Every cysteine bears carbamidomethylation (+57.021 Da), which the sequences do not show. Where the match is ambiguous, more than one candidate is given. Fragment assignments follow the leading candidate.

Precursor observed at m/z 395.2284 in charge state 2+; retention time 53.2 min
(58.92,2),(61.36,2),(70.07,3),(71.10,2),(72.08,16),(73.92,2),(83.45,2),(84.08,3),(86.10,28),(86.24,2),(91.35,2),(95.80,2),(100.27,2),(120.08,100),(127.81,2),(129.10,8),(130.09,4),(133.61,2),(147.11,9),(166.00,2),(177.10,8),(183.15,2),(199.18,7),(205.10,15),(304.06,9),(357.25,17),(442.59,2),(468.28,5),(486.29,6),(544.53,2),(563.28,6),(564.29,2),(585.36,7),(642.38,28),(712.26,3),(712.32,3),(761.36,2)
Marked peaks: 147.11 = y1+, 357.25 = y3+, 486.29 = y4+, 585.36 = y5+, 642.38 = y6+, 205.10 = b2+, 129.10 = y1-H2O+, 130.09 = y1-NH3+, 468.28 = y4-H2O+, 177.10 = a2+, 70.07 = imm(P), 72.08 = imm(V), 84.08 = imm(K-NH3), 86.10 = imm(L/I), 120.08 = imm(F)
What it could be:
* FGVEPLK [0.99]
Modified residues: none
Formula: C38H60N8O10
Calculated monoisotopic mass: 788.4432 Da
Precursor error: -1.3 ppm
Matched intensity: 80%
Protein match: Plasma membrane ATPase (CNAG_06400, J9VWK6)
Location: 811-817
Observed mass: 788.442 Da
Residues the ladder does not order: P5-L6

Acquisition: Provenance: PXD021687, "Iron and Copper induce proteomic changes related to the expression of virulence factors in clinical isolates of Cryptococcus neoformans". The origin of the sample is Cryptococcus neoformans VNI. Conditions of this sample: strain: clinical isolate 2807 (VNI); material: cytoplasmic protein extract of yeast cells; medium: minimal medium. The digestion used trypsin. These spectra were measured on Q Exactive HF.